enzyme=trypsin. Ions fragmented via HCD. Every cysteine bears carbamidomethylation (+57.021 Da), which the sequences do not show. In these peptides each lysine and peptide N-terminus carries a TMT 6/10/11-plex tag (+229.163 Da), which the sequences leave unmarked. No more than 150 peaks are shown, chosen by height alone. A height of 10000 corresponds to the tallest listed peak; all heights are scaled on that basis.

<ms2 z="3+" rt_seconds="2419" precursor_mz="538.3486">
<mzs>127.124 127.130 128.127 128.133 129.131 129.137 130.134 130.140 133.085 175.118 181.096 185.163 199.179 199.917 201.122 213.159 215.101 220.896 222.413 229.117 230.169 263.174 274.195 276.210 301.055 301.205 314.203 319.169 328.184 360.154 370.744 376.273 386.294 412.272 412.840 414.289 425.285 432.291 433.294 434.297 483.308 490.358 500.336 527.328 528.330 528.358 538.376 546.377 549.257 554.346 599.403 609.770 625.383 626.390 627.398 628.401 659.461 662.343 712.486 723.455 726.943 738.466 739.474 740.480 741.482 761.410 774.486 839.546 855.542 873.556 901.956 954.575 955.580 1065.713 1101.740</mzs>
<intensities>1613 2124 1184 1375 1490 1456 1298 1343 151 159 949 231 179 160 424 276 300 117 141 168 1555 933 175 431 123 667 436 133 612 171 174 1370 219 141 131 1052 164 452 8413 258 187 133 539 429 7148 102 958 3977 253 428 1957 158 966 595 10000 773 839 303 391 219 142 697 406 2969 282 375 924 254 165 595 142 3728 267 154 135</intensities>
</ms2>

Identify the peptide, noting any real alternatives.
1. ALNVIVDLLGK: firm

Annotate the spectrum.
m/z 627.398: b4
m/z 433.294: y2
m/z 528.330: b3
m/z 546.377: y3
m/z 954.575: b7
m/z 740.480: b5
m/z 127.130: reporter ion
m/z 599.403: a4
m/z 127.124: reporter ion
m/z 230.169: tag ion
m/z 129.131: reporter ion
m/z 129.137: reporter ion
m/z 128.133: reporter ion
m/z 376.273: y1
m/z 130.140: reporter ion
m/z 130.134: reporter ion
m/z 128.127: reporter ion
m/z 414.289: b2
m/z 774.486: y5
m/z 659.461: y4
m/z 628.401: b4 iso1
m/z 301.205: b1
m/z 328.184: int(IVD)
m/z 873.556: y6
m/z 500.336: a3
m/z 201.122: int(DL-CO)
m/z 712.486: a5
m/z 215.101: int(VD)
m/z 741.482: b5 iso1
m/z 213.159: int(VI)
m/z 955.580: b7 iso1
m/z 434.297: y2 iso1
m/z 839.546: b6
m/z 185.163: int(VI-CO)
m/z 723.455: b5-NH3
m/z 386.294: a2
m/z 229.117: int(DL)
m/z 855.542: y6-H2O

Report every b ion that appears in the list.
b1, b2, b3, b4, b5, b6 and b7.

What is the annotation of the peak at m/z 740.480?
Identity of m/z 740.480: b5 - the first 5 residues (ALNVI), charge 1+.

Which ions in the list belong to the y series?
y1, y2, y3, y4, y5 and y6.